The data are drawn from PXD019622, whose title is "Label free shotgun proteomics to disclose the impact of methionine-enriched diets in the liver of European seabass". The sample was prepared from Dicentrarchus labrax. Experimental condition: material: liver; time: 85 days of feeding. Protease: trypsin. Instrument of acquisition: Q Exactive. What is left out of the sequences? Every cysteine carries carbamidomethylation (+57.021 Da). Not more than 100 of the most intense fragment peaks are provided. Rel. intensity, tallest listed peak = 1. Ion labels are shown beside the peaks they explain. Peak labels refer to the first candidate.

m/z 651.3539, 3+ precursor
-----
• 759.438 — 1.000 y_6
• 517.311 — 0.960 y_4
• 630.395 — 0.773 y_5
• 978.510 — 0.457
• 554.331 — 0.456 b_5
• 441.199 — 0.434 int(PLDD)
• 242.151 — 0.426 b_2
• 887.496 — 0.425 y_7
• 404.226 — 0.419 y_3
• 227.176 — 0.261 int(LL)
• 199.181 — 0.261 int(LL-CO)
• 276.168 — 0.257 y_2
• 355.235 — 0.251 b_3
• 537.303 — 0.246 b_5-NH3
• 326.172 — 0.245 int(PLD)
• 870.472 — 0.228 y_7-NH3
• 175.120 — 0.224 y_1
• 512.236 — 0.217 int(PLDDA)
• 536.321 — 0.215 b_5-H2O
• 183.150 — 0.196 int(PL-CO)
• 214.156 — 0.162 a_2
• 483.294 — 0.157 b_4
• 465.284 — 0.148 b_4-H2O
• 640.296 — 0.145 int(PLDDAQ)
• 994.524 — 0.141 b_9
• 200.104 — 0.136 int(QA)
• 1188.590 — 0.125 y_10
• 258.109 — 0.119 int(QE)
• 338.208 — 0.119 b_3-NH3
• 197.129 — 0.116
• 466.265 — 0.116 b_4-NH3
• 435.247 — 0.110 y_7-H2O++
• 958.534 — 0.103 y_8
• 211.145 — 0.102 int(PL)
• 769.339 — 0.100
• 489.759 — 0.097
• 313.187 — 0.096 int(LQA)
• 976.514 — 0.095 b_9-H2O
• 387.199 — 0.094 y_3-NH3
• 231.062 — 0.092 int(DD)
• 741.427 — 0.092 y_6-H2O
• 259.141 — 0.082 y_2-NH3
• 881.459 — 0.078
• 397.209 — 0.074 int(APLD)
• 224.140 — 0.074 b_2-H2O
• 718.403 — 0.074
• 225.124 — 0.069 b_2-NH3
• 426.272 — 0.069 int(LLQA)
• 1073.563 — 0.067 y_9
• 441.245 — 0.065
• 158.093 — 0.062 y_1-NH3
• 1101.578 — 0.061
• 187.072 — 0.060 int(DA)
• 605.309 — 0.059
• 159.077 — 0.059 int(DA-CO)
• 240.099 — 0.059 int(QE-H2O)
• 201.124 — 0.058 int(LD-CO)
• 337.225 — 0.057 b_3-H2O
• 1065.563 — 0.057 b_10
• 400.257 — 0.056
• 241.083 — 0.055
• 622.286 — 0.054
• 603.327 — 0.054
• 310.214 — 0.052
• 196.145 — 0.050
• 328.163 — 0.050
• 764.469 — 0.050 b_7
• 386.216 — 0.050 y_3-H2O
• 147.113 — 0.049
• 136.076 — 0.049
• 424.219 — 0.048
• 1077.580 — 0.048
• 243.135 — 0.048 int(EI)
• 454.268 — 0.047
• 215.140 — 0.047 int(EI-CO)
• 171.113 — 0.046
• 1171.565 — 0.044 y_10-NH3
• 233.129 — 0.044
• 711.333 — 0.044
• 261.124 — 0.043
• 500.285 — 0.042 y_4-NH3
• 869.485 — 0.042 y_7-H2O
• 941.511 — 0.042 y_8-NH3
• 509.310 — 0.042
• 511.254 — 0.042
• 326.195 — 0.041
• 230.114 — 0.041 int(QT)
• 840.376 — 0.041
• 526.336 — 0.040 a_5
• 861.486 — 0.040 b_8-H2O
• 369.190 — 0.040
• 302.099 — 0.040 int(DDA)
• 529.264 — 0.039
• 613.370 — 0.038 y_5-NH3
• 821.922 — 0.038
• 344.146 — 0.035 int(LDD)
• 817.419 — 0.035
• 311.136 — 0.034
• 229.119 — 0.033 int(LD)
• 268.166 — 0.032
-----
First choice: QLLQAPLDDAQEILQTR [0.99]
Modifications: none
Elemental formula: C84H142N24O29
Precursor error: +1.2 ppm
Explained intensity: 83%
Bond coverage: 14 of 16
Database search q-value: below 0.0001
Protein: Protein transport protein SEC23 (sec23b, A0A8C4IAY9)
Residues: 684-700
Organism: Dicentrarchus labrax
Neutral mass: 1951.040 Da
Residues whose order the peaks leave open: Q1-L2, P6-L7